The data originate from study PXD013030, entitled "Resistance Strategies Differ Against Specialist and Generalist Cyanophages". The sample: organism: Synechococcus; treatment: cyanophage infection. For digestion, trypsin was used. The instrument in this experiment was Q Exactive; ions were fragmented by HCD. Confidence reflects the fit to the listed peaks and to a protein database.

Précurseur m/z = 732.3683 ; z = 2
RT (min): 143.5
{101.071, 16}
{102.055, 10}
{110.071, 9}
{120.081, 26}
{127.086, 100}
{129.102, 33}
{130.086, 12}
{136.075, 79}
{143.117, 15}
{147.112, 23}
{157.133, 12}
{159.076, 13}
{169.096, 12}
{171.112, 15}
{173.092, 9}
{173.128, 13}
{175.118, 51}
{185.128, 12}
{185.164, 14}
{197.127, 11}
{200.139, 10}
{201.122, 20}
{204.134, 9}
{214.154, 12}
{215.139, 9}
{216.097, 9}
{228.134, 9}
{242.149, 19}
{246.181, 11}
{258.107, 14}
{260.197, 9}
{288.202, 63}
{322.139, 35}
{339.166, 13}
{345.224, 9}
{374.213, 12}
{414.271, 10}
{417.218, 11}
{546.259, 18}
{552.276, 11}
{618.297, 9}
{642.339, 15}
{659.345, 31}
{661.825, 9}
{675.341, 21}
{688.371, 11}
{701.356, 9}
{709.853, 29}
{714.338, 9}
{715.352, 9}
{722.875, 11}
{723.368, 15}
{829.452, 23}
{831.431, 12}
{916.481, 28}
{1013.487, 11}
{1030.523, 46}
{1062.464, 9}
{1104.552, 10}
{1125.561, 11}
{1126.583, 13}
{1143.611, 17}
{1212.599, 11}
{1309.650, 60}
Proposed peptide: (+57.02)-PPSPLSSGAFYQR 40% or something unlisted 60%
Neutral mass: 1462.722 Da
Fragment annotation:
{101.071, 16} <imm. Q>
{102.055, 10} <none>
{110.071, 9} <none>
{120.081, 26} <imm. F>
{127.086, 100} <a1>
{129.102, 33} <none>
{130.086, 12} <none>
{136.075, 79} <imm. Y>
{143.117, 15} <none>
{147.112, 23} <none>
{157.133, 12} <none>
{159.076, 13} <none>
{169.096, 12} <none>
{171.112, 15} <none>
{173.092, 9} <none>
{173.128, 13} <none>
{175.118, 51} <y1>
{185.128, 12} <none>
{185.164, 14} <none>
{197.127, 11} <none>
{200.139, 10} <none>
{201.122, 20} <none>
{204.134, 9} <none>
{214.154, 12} <none>
{215.139, 9} <none>
{216.097, 9} <SGA internal>
{228.134, 9} <none>
{242.149, 19} <none>
{246.181, 11} <none>
{258.107, 14} <none>
{260.197, 9} <none>
{288.202, 63} <none>
{322.139, 35} <none>
{339.166, 13} <b3>
{345.224, 9} <none>
{374.213, 12} <none>
{414.271, 10} <none>
{417.218, 11} <none>
{546.259, 18} <none>
{552.276, 11} <none>
{618.297, 9} <none>
{642.339, 15} <none>
{659.345, 31} <none>
{661.825, 9} <none>
{675.341, 21} <none>
{688.371, 11} <none>
{701.356, 9} <none>
{709.853, 29} <none>
{714.338, 9} <none>
{715.352, 9} <none>
{722.875, 11} <none>
{723.368, 15} <b7>
{829.452, 23} <none>
{831.431, 12} <none>
{916.481, 28} <none>
{1013.487, 11} <none>
{1030.523, 46} <none>
{1062.464, 9} <none>
{1104.552, 10} <none>
{1125.561, 11} <y10>
{1126.583, 13} <none>
{1143.611, 17} <none>
{1212.599, 11} <y11>
{1309.650, 60} <y12>